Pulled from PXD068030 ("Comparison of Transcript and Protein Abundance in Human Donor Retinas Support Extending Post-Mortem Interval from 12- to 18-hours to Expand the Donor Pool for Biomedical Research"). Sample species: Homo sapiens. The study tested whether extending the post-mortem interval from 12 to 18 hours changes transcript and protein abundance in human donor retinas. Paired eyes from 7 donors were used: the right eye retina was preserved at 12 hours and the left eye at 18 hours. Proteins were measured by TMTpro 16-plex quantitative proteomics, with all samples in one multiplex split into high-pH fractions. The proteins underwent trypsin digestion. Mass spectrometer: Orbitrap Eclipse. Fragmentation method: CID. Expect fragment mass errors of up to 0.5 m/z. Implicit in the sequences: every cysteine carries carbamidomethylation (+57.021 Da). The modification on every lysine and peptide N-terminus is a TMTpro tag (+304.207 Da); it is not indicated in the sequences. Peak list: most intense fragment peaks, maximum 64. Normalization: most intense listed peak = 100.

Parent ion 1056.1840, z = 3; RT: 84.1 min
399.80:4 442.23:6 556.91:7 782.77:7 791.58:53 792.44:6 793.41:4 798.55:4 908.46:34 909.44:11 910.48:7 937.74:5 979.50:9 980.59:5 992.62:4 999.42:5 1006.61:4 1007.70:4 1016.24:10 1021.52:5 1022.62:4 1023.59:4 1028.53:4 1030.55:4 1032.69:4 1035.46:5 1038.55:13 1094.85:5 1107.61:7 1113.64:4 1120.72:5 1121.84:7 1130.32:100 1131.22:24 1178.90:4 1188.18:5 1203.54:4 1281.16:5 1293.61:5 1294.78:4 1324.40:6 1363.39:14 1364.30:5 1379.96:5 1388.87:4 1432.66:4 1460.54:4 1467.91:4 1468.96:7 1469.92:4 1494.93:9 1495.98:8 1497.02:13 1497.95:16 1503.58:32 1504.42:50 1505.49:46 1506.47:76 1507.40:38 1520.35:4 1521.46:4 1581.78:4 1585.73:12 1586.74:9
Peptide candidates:
* SQSWDAAGWYEGPWENAESLRPLGR: very strong
Error: +2.3 ppm; Bonds covered: 11 of 24; Source protein: Isoform 2 of C-terminal-binding protein 2 (CTBP2, P56545-2); Location: 13-37; Stretches of unproven order: S1-Q2, S3-D5, A7-G8, Y10-E11, G12-E15, N16-A17, S19-R21, P22-G24
Identified fragments: y7++ (399.80), y4 (442.23), y10++ (556.91), y14++ (791.58), y7 (798.55), b5 (908.46), b5 isotope (909.44), y16++ (937.74), b6 (979.50), y17++ (1030.55), b8 (1107.61), b17++ (1120.72), y20++ (1130.32), b9 (1293.61), b9 isotope (1294.78), y23++ (1324.40), b21++ (1363.39), b24++ (1497.02), y14 (1581.78), b11 (1585.73), b11 isotope (1586.74)